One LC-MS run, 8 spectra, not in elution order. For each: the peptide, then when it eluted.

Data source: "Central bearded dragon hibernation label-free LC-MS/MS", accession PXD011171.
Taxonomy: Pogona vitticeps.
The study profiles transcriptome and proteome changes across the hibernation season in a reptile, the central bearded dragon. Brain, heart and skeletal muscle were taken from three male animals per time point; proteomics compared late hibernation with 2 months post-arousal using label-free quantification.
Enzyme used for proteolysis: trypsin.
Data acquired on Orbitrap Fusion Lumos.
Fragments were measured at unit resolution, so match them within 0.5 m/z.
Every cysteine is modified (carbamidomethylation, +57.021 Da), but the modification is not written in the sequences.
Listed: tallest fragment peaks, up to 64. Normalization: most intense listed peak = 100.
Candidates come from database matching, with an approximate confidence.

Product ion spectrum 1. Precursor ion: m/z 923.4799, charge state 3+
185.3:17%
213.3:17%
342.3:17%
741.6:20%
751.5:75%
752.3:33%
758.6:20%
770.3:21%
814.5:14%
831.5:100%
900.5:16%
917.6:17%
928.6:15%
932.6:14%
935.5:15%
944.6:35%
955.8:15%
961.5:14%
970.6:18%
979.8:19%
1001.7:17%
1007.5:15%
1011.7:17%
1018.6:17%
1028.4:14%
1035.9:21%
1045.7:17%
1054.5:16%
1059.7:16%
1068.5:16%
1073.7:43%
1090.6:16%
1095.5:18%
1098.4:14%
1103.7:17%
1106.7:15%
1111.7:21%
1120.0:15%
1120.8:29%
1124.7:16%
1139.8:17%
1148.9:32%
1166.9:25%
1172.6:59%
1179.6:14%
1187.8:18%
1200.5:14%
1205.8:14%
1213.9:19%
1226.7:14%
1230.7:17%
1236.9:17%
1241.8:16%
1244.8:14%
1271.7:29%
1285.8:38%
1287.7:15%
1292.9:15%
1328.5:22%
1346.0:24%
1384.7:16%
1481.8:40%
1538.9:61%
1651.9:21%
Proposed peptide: LVEMGPSGAQFLGPVIVEIPHFGSMR - 99%
Fragment matches:
m/z 831.5: y7
m/z 944.6: y8
m/z 1073.7: y9
m/z 1172.6: y10
m/z 1285.8: y11
m/z 1481.8: y13
m/z 741.6: y13++
m/z 1538.9: y14
m/z 770.3: y14++
m/z 1651.9: y15
m/z 1028.4: y19++
m/z 1148.9: y22++
m/z 1328.5: y25++
m/z 213.3: b2
m/z 342.3: b3
m/z 970.6: b10
m/z 1230.7: b12
m/z 1287.7: b13
m/z 1139.8: y22-H2O++
m/z 185.3: a2
m/z 814.5: a9 or y7-NH3
m/z 1384.7: b14 or y12
m/z 917.6: parent-H2O+++
Recorded at 72.5 min

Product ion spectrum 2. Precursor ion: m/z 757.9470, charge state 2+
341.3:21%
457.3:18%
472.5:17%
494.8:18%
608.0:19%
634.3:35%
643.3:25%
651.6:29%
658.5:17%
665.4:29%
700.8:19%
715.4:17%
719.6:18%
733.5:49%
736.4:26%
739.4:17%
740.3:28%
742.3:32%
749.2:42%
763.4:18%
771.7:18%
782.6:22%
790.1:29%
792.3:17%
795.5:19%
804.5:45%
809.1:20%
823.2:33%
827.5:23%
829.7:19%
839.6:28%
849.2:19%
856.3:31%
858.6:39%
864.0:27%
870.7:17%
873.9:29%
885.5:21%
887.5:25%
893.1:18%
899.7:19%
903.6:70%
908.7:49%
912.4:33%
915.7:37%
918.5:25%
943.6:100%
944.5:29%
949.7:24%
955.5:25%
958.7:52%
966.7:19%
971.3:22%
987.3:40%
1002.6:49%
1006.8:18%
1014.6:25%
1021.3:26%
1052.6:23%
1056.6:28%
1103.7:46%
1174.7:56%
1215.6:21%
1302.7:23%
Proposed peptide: VLQATVVAVGTGSKGK - 99%
Fragment matches:
m/z 634.3: y7
m/z 733.5: y8
m/z 804.5: y9
m/z 903.6: y10
m/z 1002.6: y11
m/z 1103.7: y12
m/z 1174.7: y13
m/z 1302.7: y14
m/z 341.3: b3
m/z 782.6: b8
m/z 715.4: y8-H2O
m/z 885.5: y10-H2O
m/z 749.2: parent-H2O++
Recorded at 41.4 min

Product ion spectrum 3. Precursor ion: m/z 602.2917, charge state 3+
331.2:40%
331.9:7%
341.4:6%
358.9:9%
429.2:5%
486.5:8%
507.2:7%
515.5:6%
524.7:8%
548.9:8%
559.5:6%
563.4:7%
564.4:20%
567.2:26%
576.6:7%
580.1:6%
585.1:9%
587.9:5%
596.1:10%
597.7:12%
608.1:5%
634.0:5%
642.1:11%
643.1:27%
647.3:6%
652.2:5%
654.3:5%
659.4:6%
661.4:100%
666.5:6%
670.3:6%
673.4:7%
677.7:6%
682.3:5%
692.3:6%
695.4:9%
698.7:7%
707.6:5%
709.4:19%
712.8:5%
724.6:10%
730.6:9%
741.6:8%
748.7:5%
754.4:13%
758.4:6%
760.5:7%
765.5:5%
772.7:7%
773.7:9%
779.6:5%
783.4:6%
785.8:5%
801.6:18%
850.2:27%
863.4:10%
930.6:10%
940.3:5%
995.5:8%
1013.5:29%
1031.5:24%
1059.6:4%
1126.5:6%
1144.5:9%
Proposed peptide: EKLGEDEETIPPEYR - 99%
Fragment matches:
m/z 564.4: y4
m/z 661.4: y5
m/z 331.2: y5++
m/z 567.2: y9++
m/z 801.6: b7
m/z 930.6: b8
m/z 1031.5: b9
m/z 1144.5: b10
m/z 654.3: b6-H2O
m/z 783.4: b7-H2O
m/z 1013.5: b9-H2O
Recorded at 44.5 min

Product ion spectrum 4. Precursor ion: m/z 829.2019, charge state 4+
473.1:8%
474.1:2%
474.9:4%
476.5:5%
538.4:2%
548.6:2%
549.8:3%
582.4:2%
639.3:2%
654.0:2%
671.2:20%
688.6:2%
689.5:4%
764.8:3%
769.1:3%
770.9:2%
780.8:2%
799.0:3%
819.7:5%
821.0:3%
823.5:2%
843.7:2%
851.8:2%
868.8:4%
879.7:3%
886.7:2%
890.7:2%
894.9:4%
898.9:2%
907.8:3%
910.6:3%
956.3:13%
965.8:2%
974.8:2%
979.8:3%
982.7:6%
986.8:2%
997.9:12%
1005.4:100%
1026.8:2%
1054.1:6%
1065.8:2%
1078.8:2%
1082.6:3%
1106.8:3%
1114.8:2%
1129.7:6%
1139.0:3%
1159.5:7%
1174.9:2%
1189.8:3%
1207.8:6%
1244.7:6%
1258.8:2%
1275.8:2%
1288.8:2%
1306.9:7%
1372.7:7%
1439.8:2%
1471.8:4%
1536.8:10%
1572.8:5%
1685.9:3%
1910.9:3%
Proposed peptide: TVNQKLLAEPLVPPQLTVKDFYMTDPISR - 99%
Fragment matches:
m/z 688.6: y6
m/z 819.7: y7
m/z 982.7: y8
m/z 1129.7: y9
m/z 1244.7: y10
m/z 1372.7: y11
m/z 1471.8: y12
m/z 1572.8: y13
m/z 1685.9: y14
m/z 907.8: y15++
m/z 1910.9: y16
m/z 956.3: y16++
m/z 1054.1: y18++
m/z 1159.5: y20++
m/z 868.8: b8
m/z 997.9: b9
m/z 1207.8: b11
m/z 1306.9: b12
m/z 979.8: b9-H2O
m/z 1189.8: b11-H2O
m/z 1026.8: b19-H2O++
Recorded at 65.4 min

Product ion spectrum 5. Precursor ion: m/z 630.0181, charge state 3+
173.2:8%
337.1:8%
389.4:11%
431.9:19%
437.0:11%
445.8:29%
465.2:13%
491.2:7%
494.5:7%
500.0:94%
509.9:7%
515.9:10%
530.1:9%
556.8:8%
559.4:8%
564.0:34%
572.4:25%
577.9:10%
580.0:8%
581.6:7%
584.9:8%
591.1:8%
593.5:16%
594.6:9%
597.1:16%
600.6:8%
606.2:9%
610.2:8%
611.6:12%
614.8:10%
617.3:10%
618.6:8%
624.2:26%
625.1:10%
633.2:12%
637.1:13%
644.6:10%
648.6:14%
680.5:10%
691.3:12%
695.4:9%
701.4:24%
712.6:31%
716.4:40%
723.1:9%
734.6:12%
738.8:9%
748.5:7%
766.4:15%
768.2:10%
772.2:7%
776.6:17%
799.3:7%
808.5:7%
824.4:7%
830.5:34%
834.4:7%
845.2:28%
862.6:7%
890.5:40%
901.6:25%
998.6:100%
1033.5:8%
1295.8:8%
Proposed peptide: AQHQKSPLPAEEGLKVR - 99%
Fragment matches:
m/z 572.4: y5
m/z 701.4: y6
m/z 830.5: y7
m/z 901.6: y8
m/z 998.6: y9
m/z 500.0: y9++
m/z 556.8: y10++
m/z 1295.8: y12
m/z 648.6: y12++
m/z 712.6: y13++
m/z 776.6: y14++
m/z 845.2: y15++
m/z 564.0: y15+++
m/z 337.1: b3
m/z 465.2: b4
m/z 680.5: b6
m/z 389.4: b7++
m/z 890.5: b8
m/z 445.8: b8++
m/z 494.5: b9++
m/z 530.1: b10++
m/z 437.0: b8-H2O++
m/z 624.2: parent-H2O+++
Recorded at 38.4 min

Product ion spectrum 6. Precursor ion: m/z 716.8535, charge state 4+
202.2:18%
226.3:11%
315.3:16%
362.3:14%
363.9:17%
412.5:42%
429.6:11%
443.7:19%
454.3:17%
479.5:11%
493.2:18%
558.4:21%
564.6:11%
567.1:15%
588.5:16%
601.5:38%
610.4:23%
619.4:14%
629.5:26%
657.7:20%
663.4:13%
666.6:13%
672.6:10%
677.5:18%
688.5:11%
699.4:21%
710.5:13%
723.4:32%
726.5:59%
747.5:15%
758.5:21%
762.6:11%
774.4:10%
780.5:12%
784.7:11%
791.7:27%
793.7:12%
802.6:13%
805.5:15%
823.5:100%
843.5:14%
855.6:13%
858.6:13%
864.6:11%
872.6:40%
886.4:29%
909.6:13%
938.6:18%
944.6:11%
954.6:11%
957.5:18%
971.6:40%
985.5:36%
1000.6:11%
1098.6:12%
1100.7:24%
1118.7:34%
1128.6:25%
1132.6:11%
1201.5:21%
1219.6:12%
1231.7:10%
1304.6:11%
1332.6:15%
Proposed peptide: ARHGGEDYVFSLLTGYCDPPAGVNLR - 99%
Fragment matches:
m/z 558.4: y5
m/z 629.5: y6
m/z 315.3: y6++
m/z 726.5: y7
m/z 363.9: y7++
m/z 823.5: y8
m/z 412.5: y8++
m/z 938.6: y9
m/z 1098.6: y10
m/z 710.5: y13++
m/z 362.3: b7++
m/z 886.4: b8
m/z 443.7: b8++
m/z 985.5: b9
m/z 493.2: b9++
m/z 1132.6: b10
m/z 567.1: b10++
m/z 1219.6: b11
m/z 610.4: b11++
m/z 1332.6: b12
m/z 802.6: b15++
m/z 1118.7: b20++
m/z 805.5: y8-H2O
m/z 1201.5: b11-H2O
m/z 793.7: b15-H2O++
m/z 957.5: a9
m/z 723.4: b13++ or b7
Recorded at 65.6 min

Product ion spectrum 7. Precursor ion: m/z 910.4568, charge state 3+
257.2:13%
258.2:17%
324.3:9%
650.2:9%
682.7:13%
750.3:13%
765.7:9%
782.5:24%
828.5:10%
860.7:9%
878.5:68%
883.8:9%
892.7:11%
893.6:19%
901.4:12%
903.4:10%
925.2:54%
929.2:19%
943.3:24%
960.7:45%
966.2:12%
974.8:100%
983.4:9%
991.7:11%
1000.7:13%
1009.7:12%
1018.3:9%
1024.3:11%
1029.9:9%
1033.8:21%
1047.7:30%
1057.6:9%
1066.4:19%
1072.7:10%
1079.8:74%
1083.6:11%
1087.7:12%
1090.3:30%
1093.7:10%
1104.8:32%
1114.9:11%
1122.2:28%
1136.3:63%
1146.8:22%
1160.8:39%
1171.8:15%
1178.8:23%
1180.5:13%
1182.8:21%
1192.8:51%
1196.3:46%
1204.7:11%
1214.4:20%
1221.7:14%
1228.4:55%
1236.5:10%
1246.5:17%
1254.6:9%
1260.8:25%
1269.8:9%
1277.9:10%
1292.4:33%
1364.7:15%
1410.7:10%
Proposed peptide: TGERTNPM(ox)PSGRFDSAQVPLILAQQ - 99%
Fragment matches:
m/z 782.5: y7
m/z 1009.7: y9
m/z 1221.7: y22++
m/z 903.4: b8
m/z 860.7: b16++
m/z 925.2: b17++
m/z 974.8: b18++
m/z 1079.8: b20++
m/z 1136.3: b21++
m/z 1192.8: b22++
m/z 1228.4: b23++
m/z 1292.4: b24++
m/z 257.2: y2-H2O
m/z 258.2: y2-NH3
m/z 983.4: b9-NH3
Recorded at 56.3 min

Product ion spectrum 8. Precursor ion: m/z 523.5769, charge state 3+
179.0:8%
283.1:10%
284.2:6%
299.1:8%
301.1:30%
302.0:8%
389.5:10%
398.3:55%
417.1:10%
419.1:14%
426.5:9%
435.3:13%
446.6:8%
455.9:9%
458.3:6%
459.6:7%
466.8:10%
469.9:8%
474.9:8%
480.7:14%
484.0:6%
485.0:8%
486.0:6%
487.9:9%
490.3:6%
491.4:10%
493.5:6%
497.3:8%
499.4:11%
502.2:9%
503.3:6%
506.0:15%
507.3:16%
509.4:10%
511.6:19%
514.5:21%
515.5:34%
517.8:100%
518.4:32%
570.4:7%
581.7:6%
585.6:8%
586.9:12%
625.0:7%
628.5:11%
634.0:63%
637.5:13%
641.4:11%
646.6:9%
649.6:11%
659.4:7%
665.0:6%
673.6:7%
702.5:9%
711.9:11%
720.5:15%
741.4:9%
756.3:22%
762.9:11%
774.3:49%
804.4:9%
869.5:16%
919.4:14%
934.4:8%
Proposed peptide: EGTRSGADCKQTMK - 99%
Fragment matches:
m/z 507.3: y4
m/z 398.3: y6++
m/z 455.9: y7++
m/z 491.4: y8++
m/z 641.4: y11++
m/z 720.5: y13++
m/z 480.7: y13+++
m/z 659.4: b7
m/z 774.3: b8
m/z 934.4: b9
m/z 646.6: b12++
m/z 490.3: y4-NH3
m/z 570.4: b6-H2O
m/z 756.3: b8-H2O
m/z 586.9: b11-H2O++
m/z 517.8: parent-H2O+++
Recorded at 25.0 min